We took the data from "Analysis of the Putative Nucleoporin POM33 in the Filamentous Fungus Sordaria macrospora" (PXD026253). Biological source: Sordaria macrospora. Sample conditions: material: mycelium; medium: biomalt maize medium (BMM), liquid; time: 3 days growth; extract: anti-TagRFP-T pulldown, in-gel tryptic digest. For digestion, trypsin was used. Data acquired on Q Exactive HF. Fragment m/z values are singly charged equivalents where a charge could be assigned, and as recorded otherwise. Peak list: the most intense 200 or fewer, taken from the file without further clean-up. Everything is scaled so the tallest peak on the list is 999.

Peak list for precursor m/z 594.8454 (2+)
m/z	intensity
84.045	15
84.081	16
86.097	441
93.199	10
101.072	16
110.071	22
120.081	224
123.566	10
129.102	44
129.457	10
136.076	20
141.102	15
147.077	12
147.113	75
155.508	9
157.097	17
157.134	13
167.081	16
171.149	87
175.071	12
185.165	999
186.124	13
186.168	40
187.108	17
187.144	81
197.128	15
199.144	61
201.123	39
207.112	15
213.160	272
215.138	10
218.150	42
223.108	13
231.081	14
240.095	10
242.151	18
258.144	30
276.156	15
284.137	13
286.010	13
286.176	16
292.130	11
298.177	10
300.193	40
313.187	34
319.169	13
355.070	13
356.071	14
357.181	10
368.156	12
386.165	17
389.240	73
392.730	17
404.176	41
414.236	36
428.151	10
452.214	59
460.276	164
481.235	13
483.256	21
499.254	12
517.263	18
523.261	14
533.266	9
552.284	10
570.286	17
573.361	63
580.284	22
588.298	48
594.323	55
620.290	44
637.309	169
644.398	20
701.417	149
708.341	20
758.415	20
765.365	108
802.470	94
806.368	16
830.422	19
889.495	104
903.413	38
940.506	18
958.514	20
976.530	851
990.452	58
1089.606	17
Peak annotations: imm. E-H2O = 84.05, imm. K-NH3 = 84.08, imm. L/I = 86.10, y1-H2O = 129.10, int. SS-CO = 147.08, y1 = 147.11, int. SS = 175.07, a2 = 185.17, a2 iso1 = 186.17, int. IS = 201.12, b2 = 213.16, int. GAI = 242.15, y2-H2O = 258.14, y2 = 276.16, b3 = 300.19, int. GAIA = 313.19, y3 = 389.24, y8-H2O 2+ = 392.73, y4 = 460.28, y5 = 573.36, y6 = 644.40, y7 = 701.42, y8 = 802.47, y9 = 889.50, y10-H2O = 958.51, y10 = 976.53, y11 = 1089.61
Best hit: VISSTGAIALEK (confidence 0.99)
Modified residues: none
Formula: C52H93N13O18
Precursor mass error: +0.1 ppm
Matched intensity: 67%
Backbone bonds with an ion: 11 of 11
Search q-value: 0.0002
Order not shown by the fragments: none